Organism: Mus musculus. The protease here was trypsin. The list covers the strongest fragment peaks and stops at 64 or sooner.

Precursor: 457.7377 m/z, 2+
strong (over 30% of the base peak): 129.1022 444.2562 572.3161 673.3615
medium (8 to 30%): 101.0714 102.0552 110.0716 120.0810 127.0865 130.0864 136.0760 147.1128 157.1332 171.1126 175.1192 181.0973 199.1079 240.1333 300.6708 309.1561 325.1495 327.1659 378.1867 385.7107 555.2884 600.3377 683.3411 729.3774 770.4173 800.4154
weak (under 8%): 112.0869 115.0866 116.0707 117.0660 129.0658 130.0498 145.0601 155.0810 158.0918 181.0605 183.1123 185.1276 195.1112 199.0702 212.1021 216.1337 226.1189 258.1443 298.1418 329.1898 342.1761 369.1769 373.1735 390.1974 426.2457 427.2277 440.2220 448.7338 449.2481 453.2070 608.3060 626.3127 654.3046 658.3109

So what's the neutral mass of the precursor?
The m/z less the proton mass (1.00728), all multiplied by 2, is 913.461 Da.

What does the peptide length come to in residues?
Residues: 9.

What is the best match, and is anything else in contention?
SGPTQPTAR
Estimated confidence: very strong

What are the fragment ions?
- y_4, 444.2562
- y_6, 673.3615
- y_5, 572.3161
- y_1, 175.1192
- y_7++, 385.7107
- y_5-NH3, 555.2884
- immonium Q, 101.0714
- y_7, 770.4173
- b_4-H2O, 325.1495
- PTQ internal, 327.1659
- PTQ-H2O internal, 309.1561
- prec-H2O++, 448.7338
- y_4-NH3, 427.2277
- y_1-NH3, 158.0918
- b_2, 145.0601
- b_5-H2O, 453.2070
- y_3-H2O, 329.1898
- a_2, 117.0660
- immonium R-NH3, 112.0869
- y_4-H2O, 426.2457

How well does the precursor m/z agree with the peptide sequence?
Calc. m/z 457.7381, error -1.0 ppm.

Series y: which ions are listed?
y1, y4, y5, y6 and y7.

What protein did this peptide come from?
Microtubule-associated protein 1S (Map1s, Q8C052), residues 507 to 515.

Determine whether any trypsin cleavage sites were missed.
Zero missed sites.